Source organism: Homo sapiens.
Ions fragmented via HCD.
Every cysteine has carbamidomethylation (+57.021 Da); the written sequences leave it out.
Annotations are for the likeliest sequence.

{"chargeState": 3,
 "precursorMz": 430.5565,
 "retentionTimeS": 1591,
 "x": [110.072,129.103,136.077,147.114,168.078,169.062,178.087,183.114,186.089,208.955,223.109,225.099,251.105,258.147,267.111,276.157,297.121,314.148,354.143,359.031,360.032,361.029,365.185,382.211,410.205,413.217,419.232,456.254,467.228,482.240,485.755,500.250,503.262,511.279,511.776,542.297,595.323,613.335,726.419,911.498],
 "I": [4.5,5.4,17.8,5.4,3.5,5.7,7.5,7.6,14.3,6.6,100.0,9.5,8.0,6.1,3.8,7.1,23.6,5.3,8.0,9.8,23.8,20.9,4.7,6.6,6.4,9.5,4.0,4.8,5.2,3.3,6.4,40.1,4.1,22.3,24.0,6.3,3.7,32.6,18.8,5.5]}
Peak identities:
m/z 147.11: y1 +K
m/z 276.16: y2 +E
m/z 413.22: y3 +H
m/z 500.25: y4 +S
m/z 613.34: y5 +I
m/z 726.42: y6 +I
m/z 911.50: y8 +GQ
m/z 456.25: y8^2
m/z 251.11: b2 +SY
m/z 129.10: y1-H2O
m/z 258.15: y2-H2O
m/z 482.24: y4-H2O
m/z 595.32: y5-H2O
m/z 419.23: y7-NH3^2
m/z 511.28: y9-H2O^2
m/z 511.78: y9-NH3^2
m/z 223.11: a2
m/z 186.09: QG internal
m/z 225.10: SH internal
m/z 267.11: HE internal
m/z 314.15: QGQ internal
m/z 354.14: SHE internal
m/z 467.23: ISHE internal
m/z 110.07: imm H
m/z 136.08: imm Y
Sequence: SYQGQIISHEK (99%)
Formula: C56H88N16O19 | Theoretical neutral mass: 1288.6412 Da | Matched intensity: 72% | Backbone bonds with an ion: 8 of 10 | Protein match: Melanoma inhibitory activity protein 2 (MIA2, Q96PC5) | Protein's organism: Homo sapiens